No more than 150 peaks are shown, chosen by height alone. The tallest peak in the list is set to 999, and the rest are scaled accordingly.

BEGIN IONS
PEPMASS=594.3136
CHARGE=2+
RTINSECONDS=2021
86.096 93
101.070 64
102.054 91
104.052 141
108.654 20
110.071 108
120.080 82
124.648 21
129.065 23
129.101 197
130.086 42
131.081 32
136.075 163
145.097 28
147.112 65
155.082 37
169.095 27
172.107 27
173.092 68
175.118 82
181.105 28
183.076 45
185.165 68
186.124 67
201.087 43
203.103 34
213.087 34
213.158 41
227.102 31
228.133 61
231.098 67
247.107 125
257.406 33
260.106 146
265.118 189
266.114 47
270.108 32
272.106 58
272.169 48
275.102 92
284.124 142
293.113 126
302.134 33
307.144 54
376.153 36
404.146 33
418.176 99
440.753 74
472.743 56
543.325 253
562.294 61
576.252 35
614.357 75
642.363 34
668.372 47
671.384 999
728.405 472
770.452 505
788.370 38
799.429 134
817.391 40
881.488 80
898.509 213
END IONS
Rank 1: ASMQVGAPVTAR
Confidence: almost certain, 99%
Elemental formula: C49H86N16O16S
Matched intensity: 48%
Species: Toxoplasma gondii
Neutral mass: 1186.613 Da
Order not shown by the fragments: A1-M3, P8-A11
Annotation:
immonium Q: 101.070
immonium M: 104.052
internal GA: 129.065
a2: 131.081
internal TA-CO: 145.097
internal TA-H2O: 155.082
internal AP: 169.095
internal TA: 173.092
y1: 175.118
internal QV: 228.133
internal MQ: 260.106
b3-H2O: 272.106
b4: 418.176
y9-H2O++: 440.753
y5: 543.325
y6: 614.357
y7: 671.384
y8: 770.452
y9-NH3: 881.488
y9: 898.509

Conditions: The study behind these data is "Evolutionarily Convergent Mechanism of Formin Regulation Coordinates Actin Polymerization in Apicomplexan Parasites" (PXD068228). The sample under study is from Toxoplasma gondii ME49. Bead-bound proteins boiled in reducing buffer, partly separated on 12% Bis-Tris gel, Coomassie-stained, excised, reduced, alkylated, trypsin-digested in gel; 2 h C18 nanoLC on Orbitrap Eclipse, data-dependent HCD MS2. Experimental condition: strain: ME49; extract: in-gel tryptic digest. Proteins were proteolysed with trypsin. Data acquired on Orbitrap Eclipse.